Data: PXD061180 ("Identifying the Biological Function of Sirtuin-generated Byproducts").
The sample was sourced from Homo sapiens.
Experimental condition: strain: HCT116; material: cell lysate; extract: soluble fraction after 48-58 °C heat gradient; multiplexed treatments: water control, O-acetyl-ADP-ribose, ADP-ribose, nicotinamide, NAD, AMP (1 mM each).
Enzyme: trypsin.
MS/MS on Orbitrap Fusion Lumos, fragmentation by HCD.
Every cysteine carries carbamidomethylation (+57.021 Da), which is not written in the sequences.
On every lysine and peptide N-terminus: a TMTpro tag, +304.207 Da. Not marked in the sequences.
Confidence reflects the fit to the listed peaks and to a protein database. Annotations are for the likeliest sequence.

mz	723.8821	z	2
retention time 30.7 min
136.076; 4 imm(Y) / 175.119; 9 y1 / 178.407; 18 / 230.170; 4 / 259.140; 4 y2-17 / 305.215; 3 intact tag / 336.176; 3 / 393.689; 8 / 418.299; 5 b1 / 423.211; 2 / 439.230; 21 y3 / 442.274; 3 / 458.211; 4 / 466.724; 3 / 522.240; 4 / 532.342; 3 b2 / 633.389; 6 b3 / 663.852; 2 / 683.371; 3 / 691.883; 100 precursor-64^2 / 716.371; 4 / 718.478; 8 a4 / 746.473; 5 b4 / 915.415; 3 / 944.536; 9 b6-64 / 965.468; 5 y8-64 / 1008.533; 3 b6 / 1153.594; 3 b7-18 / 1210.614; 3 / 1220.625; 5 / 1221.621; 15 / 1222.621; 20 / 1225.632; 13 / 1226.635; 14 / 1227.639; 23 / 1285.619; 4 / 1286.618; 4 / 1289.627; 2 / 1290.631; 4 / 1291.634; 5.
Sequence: LNTIM(ox)DYTR (confidence 99%)
Molecular formula: C56[13C]7H104N14[15N]2O20S; Error: -0.9 ppm; Measured neutral mass: 1445.750 Da; Order taken from the database: M5-D6, Y7-T8